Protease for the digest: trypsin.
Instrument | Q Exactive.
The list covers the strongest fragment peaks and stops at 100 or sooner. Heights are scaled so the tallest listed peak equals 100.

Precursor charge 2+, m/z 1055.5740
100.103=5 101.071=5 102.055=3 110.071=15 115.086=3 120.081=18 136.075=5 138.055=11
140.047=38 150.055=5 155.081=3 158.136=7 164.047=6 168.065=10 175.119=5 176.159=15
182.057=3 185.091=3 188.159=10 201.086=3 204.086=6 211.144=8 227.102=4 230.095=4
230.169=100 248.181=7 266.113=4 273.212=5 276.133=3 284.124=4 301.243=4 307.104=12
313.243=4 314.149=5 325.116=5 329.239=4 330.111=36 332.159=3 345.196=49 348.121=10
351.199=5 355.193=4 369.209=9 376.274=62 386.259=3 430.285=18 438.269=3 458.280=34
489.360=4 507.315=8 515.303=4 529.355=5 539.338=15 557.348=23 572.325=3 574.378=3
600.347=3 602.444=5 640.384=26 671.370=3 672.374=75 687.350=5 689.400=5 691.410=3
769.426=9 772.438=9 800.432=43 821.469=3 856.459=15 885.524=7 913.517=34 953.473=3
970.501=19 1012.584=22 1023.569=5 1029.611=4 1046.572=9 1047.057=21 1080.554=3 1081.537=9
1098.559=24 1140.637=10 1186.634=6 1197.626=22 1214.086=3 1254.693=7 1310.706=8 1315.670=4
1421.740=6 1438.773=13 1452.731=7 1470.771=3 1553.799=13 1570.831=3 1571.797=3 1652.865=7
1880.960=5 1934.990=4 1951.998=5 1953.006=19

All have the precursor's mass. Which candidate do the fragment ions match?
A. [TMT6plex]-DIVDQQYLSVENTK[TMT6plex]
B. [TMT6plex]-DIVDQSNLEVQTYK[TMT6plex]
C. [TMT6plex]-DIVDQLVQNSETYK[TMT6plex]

C, that is, [TMT6plex]-DIVDQLVQNSETYK[TMT6plex].

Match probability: 0.99
Assigned peaks: 376.274 y1+, 539.338 y2+, 640.384 y3+, 769.426 y4+, 856.459 y5+, 970.501 y6+, 1098.559 y7+, 1197.626 y8+, 1310.706 y9+, 1438.773 y10+, 1553.799 y11+, 1652.865 y12+, 345.196 b1+, 458.280 b2+, 557.348 b3+, 672.374 b4+, 800.432 b5+, 913.517 b6+, 1012.584 b7+, 1140.637 b8+, 1254.693 b9+, 1470.771 b11+, 1571.797 b12+, 953.473 y6-NH3+, 1080.554 y7-H2O+, 1081.537 y7-NH3+, 1421.740 y10-NH3+, 430.285 a2+, 529.355 a3+, 772.438 a5+, 885.524 a6+, 1046.572 p-H2O++, 1047.057 p-NH3++, 101.071 Imm-Q, 102.055 Imm-E, 136.075 Imm-Y, 230.169 intact tag